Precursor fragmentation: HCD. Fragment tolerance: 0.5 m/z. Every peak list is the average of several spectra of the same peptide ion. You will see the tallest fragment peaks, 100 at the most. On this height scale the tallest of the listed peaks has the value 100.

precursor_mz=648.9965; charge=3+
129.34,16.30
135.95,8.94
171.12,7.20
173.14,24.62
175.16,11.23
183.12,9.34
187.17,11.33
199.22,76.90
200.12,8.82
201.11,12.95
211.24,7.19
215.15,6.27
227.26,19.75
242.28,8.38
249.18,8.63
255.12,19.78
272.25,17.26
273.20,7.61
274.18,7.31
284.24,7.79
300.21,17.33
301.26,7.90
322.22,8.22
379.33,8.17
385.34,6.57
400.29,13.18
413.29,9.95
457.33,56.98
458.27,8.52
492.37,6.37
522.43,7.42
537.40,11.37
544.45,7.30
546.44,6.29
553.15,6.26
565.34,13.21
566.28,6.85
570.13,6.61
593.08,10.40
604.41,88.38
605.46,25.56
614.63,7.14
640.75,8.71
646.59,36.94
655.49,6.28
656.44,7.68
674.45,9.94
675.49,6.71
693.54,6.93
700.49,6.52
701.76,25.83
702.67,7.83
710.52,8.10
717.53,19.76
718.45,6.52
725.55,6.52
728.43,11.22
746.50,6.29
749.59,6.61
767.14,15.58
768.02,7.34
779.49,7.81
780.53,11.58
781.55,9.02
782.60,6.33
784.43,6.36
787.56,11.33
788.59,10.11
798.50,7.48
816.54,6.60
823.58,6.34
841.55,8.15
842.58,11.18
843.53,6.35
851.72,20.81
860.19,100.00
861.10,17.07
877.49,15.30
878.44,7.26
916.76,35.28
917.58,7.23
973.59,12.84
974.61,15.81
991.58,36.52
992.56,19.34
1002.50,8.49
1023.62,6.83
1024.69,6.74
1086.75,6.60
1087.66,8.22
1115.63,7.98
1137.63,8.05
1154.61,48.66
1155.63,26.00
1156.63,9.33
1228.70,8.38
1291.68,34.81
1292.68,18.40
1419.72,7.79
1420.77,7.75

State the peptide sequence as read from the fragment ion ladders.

The precursor at m/z 648.9965 with charge 3+ has a neutral mass of 1943.968 Da.

From a start of water plus a proton (19.018), the y ions read from the C-terminal end:
y1 175.16: +156.14 = R
y2 272.25: +97.09 = P
y(n) 400.29: +128.04 = perhaps K/Q, or A + G (order unknown)
y(n) 457.33: +57.04 = G
y(n) 604.41: +147.08 = F
y(n) 717.53: +113.12 = L/I
y(n) 877.49: +159.96 = perhaps C + G (order unknown)
y(n) 991.58: +114.09 = N
y(n) 1154.61: +163.03 = Y
y(n) 1291.68: +137.07 = H
y(n) 1419.72: +128.04 = K/Q
Intact peptide (MH+) less the final y ion: 525.25 = a gap, left open

From the N-terminus, the b series, with one proton (1.007) as its origin:
b2 227.26: +226.25 = perhaps E + P, or L/I + L/I (order unknown)
b3 284.24: +56.98 = G
b4 413.29: +129.05 = E
b(n) 1228.70: +815.41 = a gap, left open

Across the two ladders, b 413.29 to the complement of y 1419.72: 112.97 = L/I

What the steps support is [226.25]GEL(K/Q)HYN[159.96]LFG[128.04]PR; they leave the rest open. Read L as L or I.

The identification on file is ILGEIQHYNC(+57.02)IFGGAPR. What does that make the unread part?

IL weighs 226.168, for the gap of 226.25.
C(+57.02) weighs 160.031, for the gap of 159.96.
GA weighs 128.059, for the gap of 128.04.
Calculated mass 1943.968 Da; observed 1943.968 Da.

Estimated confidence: 0.99
Explained peaks: {"175.16": "y(1)", "272.25": "y(2)", "400.29": "y(4)", "457.33": "y(5)", "604.41": "y(6)", "717.53": "y(7)", "877.49": "y(8)", "991.58": "y(9)", "1154.61": "y(10)", "1291.68": "y(11)", "646.59": "y(11)^2", "1419.72": "y(12)", "710.52": "y(12)^2", "767.14": "y(13)^2", "860.19": "y(15)^2", "916.76": "y(16)^2", "227.26": "b(2)", "284.24": "b(3)", "413.29": "b(4)", "1228.70": "b(10)", "700.49": "y(7)-17", "1137.63": "y(10)-17", "199.22": "a(2)", "385.34": "a(4)", "458.27": "y(5) 13C", "605.46": "y(6) 13C", "718.45": "y(7) 13C", "878.44": "y(8) 13C", "992.56": "y(9) 13C", "1155.63": "y(10) 13C", "1292.68": "y(11) 13C", "1420.77": "y(12) 13C"}